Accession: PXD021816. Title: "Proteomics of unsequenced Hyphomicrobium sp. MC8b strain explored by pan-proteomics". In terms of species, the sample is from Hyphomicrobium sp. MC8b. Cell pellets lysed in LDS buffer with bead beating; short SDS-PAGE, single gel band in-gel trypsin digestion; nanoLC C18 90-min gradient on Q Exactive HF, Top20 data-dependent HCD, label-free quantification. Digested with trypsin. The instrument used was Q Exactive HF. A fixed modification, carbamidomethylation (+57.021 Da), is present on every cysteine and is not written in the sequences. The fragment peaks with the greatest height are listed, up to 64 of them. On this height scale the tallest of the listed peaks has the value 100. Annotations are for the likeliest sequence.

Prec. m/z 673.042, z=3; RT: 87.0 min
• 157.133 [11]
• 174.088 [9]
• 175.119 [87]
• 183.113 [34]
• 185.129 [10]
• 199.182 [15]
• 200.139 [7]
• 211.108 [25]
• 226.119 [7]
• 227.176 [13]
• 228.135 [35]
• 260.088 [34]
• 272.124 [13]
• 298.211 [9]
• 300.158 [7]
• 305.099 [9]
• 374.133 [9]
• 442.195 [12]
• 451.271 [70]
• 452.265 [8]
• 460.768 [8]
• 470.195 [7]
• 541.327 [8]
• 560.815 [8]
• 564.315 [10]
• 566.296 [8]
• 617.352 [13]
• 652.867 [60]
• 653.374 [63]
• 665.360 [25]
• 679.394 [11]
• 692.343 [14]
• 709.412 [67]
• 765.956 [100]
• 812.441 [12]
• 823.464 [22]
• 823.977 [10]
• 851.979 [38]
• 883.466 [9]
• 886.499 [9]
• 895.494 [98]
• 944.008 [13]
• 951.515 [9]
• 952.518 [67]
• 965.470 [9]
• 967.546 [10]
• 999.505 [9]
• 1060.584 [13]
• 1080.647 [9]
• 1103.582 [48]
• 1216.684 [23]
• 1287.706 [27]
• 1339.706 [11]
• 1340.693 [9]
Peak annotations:
* 765.956 = y13^2
* 895.494 = y16^2
* 175.119 = y1
* 451.271 = y3
* 952.518 = y17^2
* 709.412 = y12^2
* 653.374 = y11^2 13C
* 652.867 = y11^2
* 1103.582 = y9-17
* 851.979 = y15^2
* 228.135 = b2
* 260.088 = internal-SGD
* 1287.706 = y11-17
* 211.108 = b2-17
* 1216.684 = y10-17
* 823.464 = y14^2
* 199.182 = internal-LI-28
* 944.008 = y17-17^2
* 617.352 = y10^2
* 227.176 = internal-LI
* 157.133 = internal-IA-28
* 185.129 = internal-IA
* 951.515 = b10-17
* 298.211 = internal-LIA
* 374.133 = internal-NSGD
* 886.499 = y16-18^2
* 566.296 = y4
* 460.768 = y7^2
* 560.815 = y9^2
* 200.139 = a2
* 470.195 = b5-17
* 300.158 = internal-AEV
Possible identities: {"INSGDLIAIAEVVRDLYR": "very strong"}
Monoisotopic mass: 2016.1004 Da
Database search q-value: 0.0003
From protein: Transcriptional regulator, CarD family (SAMN04488557_3136, A0A1I7NRU4)
Neutral mass: 2016.104 Da
Stretches of unproven order: A10-E11, V12-R14, L16-Y17